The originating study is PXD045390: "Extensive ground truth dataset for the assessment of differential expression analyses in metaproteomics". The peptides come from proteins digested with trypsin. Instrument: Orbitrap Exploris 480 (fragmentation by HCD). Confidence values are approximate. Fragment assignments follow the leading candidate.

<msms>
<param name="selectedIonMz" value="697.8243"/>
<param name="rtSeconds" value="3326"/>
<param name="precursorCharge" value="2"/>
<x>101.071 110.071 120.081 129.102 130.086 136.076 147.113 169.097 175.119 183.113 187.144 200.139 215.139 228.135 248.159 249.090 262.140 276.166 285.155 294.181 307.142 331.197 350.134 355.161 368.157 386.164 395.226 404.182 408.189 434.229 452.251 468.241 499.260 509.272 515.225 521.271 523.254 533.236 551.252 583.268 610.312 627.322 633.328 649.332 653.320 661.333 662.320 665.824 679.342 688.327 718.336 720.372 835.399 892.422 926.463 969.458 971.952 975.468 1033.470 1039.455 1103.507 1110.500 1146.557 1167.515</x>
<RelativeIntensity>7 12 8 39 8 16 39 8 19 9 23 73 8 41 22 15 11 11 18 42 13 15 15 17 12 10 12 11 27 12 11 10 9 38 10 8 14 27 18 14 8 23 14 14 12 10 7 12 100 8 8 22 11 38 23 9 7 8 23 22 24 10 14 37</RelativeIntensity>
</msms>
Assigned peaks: y1 +K = 147.113; y2 +C[Carbamidomethyl] = 307.142; y3 +T = 408.189; y4 +I = 521.271; y6 +GA = 649.332; y7 +A = 720.372; y8 +D = 835.399; y9 +G = 892.422; y10 +M[Oxidation] = 1039.455; y11 +A = 1110.500; y12 +G = 1167.515; b2 +NL = 228.135; b3 +G = 285.155; y1-H2O = 129.102; y1-NH3 = 130.086; b11-H2O = 969.458; a2 = 200.139; p-CH4SO²⁺ = 665.824
Best match: NLGAM[Oxidation]GDAGAITC[Carbamidomethyl]K
ID confidence: 99%
Modifications: oxidation on M5 and carbamidomethylation on C13; Chemical formula: C55H95N17O21S2; Calculated mass: 1393.6330 Da; Mass error: +0.8 ppm; Intensity explained: 37%; Bonds covered: 11 of 13; Order not fixed by the main ion series: N1-L2, G9-A10